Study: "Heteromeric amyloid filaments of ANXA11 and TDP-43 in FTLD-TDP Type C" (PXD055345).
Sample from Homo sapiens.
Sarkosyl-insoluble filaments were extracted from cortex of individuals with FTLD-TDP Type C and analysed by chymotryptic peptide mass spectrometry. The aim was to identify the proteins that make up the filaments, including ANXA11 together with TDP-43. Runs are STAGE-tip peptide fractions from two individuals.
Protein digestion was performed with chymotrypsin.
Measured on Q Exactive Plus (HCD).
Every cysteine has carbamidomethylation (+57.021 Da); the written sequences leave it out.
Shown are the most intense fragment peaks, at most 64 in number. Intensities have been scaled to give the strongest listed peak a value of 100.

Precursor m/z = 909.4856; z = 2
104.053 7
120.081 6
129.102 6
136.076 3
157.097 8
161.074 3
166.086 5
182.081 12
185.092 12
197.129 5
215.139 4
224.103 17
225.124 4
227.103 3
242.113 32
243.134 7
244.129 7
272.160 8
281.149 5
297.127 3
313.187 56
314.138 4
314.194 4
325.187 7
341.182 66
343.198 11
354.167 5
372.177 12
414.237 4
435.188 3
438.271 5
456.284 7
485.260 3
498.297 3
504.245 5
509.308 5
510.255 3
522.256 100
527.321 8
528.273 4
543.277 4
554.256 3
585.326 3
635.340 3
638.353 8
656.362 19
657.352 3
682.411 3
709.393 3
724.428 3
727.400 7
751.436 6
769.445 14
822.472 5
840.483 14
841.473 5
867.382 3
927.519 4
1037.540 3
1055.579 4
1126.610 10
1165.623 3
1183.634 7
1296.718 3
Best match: SALALAELASQAGIPSGVY (99%)
Modifications: none | Cleavages seen: 14 of 18 | Protein: Succinate-semialdehyde dehydrogenase, mitochondrial (ALDH5A1, P51649)
Ions assigned:
129.102	internal GV-28
136.076	imm. Y
157.097	internal GV
182.081	y1
185.092	internal PS
215.139	internal EL-28
224.103	internal PSG-18
225.124	internal EL-18
242.113	internal PSG
243.134	internal EL
244.129	internal SGV
272.160	b3
281.149	y2
325.187	b4-18
341.182	internal PSGV
343.198	b4
438.271	b5-18
456.284	b5
504.245	y5-18
509.308	b6-18
522.256	y5
527.321	b6
635.340	y6
638.353	b7-18
656.362	b7
751.436	b8-18
769.445	b8
822.472	b9-18
840.483	b9
927.519	b10
1055.579	b11
1126.610	b12
1165.623	b13-18
1183.634	b13
1296.718	b14